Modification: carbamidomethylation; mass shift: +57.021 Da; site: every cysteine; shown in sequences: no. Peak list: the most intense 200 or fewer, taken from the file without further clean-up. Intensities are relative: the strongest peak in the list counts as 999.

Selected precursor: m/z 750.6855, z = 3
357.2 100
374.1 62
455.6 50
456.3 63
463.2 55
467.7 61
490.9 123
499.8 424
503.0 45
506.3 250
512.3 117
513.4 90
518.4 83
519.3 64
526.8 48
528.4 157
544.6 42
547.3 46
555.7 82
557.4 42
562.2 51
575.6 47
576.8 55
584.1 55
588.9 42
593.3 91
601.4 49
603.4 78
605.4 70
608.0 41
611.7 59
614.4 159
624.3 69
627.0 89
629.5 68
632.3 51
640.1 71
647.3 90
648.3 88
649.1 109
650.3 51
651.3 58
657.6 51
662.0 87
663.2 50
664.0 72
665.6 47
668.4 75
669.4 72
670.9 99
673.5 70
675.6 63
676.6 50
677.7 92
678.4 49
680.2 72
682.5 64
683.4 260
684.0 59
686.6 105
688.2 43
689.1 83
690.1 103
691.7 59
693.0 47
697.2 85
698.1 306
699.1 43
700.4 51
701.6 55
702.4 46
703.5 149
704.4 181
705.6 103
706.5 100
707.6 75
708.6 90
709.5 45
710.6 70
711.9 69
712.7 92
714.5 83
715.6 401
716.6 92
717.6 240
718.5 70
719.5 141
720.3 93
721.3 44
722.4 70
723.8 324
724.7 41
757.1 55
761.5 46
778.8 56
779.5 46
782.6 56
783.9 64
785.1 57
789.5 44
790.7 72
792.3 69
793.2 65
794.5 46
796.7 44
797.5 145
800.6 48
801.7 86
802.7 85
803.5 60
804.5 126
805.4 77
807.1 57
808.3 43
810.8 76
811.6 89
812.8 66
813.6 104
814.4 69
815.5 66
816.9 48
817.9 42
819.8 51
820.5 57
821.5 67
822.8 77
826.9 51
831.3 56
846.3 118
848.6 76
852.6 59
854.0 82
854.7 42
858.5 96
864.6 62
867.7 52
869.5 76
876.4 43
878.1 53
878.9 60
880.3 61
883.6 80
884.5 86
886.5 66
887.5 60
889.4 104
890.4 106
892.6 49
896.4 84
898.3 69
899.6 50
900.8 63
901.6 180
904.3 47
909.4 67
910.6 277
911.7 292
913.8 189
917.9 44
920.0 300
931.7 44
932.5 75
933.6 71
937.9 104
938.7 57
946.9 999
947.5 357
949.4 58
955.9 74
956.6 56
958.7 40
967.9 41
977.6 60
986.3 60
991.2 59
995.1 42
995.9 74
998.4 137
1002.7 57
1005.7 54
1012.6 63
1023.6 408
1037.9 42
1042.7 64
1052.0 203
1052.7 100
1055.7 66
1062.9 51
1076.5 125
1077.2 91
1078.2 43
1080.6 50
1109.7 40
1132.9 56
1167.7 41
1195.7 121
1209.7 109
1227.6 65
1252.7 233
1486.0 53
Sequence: not identified
Precursor neutral mass: 2249.035 Da

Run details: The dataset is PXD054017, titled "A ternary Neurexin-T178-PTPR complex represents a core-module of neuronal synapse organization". Organisms in this study: Mus musculus and Rattus norvegicus. Experimental condition: material: brain membrane fraction; treatment: affinity purification with anti-RTN4R; method: Orbitrap Elite, CID top10. Protein cleavage by trypsin. Fragment m/z values are accurate only to about 0.5.